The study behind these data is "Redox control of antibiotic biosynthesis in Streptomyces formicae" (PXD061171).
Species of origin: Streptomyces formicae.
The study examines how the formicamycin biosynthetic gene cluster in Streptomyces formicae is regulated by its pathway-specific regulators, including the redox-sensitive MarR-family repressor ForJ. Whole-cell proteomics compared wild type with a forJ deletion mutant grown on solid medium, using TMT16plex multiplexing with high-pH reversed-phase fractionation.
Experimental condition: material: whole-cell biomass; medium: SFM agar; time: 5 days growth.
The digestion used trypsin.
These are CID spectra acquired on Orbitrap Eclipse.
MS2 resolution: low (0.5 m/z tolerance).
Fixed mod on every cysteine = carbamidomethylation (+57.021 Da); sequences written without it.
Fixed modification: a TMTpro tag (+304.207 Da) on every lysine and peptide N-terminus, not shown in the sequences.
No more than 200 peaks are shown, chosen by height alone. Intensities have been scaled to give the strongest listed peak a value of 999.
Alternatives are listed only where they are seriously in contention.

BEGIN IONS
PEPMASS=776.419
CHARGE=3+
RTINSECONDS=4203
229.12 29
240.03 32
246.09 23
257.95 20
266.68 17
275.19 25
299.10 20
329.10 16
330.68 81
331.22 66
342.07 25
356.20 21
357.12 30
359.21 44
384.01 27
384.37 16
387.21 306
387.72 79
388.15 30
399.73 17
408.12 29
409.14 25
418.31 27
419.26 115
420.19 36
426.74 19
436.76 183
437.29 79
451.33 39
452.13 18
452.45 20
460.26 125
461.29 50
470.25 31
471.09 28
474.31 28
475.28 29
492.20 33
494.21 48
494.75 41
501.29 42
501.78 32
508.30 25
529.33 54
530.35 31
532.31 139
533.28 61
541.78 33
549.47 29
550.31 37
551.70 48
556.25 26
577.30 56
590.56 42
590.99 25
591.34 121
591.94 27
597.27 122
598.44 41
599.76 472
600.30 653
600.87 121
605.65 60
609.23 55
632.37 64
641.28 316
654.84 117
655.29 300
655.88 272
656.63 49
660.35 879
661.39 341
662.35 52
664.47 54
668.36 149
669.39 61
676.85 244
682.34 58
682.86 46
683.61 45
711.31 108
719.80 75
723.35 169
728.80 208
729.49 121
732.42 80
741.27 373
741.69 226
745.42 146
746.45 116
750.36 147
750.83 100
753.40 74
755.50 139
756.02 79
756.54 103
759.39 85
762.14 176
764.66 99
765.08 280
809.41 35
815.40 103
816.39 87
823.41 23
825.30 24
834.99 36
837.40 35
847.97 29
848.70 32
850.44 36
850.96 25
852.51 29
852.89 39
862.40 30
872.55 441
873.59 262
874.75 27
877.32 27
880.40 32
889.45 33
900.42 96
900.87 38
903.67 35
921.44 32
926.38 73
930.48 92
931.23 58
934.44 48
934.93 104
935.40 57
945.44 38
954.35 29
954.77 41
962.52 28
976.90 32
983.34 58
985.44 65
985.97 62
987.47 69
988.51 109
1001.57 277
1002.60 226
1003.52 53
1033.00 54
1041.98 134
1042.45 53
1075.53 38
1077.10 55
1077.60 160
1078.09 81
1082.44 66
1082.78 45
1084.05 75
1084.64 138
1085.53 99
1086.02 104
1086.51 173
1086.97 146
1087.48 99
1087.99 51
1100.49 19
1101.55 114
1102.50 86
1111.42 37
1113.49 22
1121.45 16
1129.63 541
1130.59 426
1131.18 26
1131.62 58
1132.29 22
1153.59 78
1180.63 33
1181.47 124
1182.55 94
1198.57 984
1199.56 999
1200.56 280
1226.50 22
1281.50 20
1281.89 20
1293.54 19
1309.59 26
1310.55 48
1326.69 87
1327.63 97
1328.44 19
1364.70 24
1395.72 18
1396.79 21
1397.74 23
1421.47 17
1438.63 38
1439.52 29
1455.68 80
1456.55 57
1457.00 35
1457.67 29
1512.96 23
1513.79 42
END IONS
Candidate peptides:
* NLQLVEQPNGDFAHTIAR (99%)
Modifications: only the fixed ones; Elemental formula: C96[13C]7H164N28[15N]2O31; Calculated mass: 2326.2354 Da; Explained intensity: 40%; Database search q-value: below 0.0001; Measured neutral mass: 2326.235 Da
Fragment ions:
1198.57,y11
660.35,b3
600.30,y11++
1129.63,b7
872.55,b5
1130.59,b7 isotope
661.39,b3 isotope
387.21,b4++
1001.57,b6
873.59,b5 isotope
1002.60,b6 isotope
728.80,y13++
668.36,y6
745.42,a4
755.50,b4-H2O
532.31,b2
1041.98,b16++
460.26,y4
597.27,y5
654.84,y12-H2O++
419.26,b1
1101.55,y10
934.93,b14++
815.40,y7
930.48,y8
1326.69,y12
1102.50,y10 isotope
1455.68,y13
987.47,y9
632.37,a3
533.28,b2 isotope
669.39,y6 isotope
1456.55,y13 isotope
461.29,y4 isotope
359.21,y3
598.44,y5 isotope
420.19,b1 isotope
1397.74,b10
246.09,y2